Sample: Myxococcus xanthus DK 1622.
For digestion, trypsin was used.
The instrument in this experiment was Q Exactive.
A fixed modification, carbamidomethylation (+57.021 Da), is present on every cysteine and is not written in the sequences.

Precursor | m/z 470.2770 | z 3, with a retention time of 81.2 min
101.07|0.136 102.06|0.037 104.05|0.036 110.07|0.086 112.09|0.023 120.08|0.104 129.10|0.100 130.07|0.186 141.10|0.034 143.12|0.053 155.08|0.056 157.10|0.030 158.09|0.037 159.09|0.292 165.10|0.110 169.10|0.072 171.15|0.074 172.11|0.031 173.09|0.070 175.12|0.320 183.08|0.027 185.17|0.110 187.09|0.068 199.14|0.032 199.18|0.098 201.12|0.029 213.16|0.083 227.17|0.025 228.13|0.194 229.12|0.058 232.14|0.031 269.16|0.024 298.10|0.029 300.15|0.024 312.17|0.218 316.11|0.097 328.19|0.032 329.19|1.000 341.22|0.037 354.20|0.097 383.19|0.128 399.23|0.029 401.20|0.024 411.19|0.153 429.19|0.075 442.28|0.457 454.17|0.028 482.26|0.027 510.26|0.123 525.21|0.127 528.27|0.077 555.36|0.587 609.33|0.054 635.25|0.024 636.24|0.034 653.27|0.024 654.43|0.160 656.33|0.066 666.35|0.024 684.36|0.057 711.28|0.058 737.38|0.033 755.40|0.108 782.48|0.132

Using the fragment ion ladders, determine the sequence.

At charge 3+, a precursor m/z of 470.2770 gives a neutral mass of 1407.809 Da.

y ions read from the C-terminal end; the starting point is water plus a proton (19.018):
y1 175.12: +156.10 = R
y2 232.14: +57.02 = G
y3 329.19: +97.05 = P
y4 442.28: +113.09 = L/I
y5 555.36: +113.08 = L/I
y6 654.43: +99.07 = V
y 782.48: +128.05 = maybe Q, or A + G; order not shown
Subtracting the last y ion from MH+: 626.34 = a gap that this step does not resolve

For the b series, read from the N-terminus and start from a proton (1.007):
b 316.11: +315.10 = maybe E + W; order not shown
b 429.19: +113.08 = L/I
b 528.27: +99.08 = V
b 684.36: +156.09 = maybe R, or G + V; order not shown
b 755.40: +71.04 = A

From b 528.27, y 782.48 and the neutral mass: 99.07 = V
From b 684.36, y 782.48 and the neutral mass: 57.02 = G

These steps get as far as [315.10 Da]LVVGAVLLPGR, leaving the gaps open. Read L as L or I.

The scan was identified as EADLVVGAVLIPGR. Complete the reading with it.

EAD weighs 315.107, for the gap of 315.10.
The peptide's calculated mass is 1407.809 Da.

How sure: 99%
Annotation: 175.12 = y1 | 232.14 = y2 | 329.19 = y3 | 165.10 = y3++ | 442.28 = y4 | 555.36 = y5 | 654.43 = y6 | 782.48 = y8 | 316.11 = b3 | 429.19 = b4 | 528.27 = b5 | 684.36 = b7 | 755.40 = b8 | 158.09 = y1-NH3 | 312.17 = y3-NH3 | 183.08 = b2-H2O | 298.10 = b3-H2O | 411.19 = b4-H2O | 510.26 = b5-H2O | 609.33 = b6-H2O | 666.35 = b7-H2O | 737.38 = b8-H2O | 102.06 = a1 | 173.09 = a2 | 401.20 = a4 | 129.10 = int. VG-CO | 155.08 = int. PG | 157.10 = int. VG | 171.15 = int. VV-CO | 185.17 = int. LV-CO | 199.14 = int. VV | 199.18 = int. LI-CO | 201.12 = int. DL-CO | 213.16 = int. LV | 227.17 = int. LI | 228.13 = int. VGA | 229.12 = int. DL | 300.15 = int. ADL | 328.19 = int. DLV | 341.22 = int. GAVL | 399.23 = int. ADLV | 112.09 = R-NH3 immonium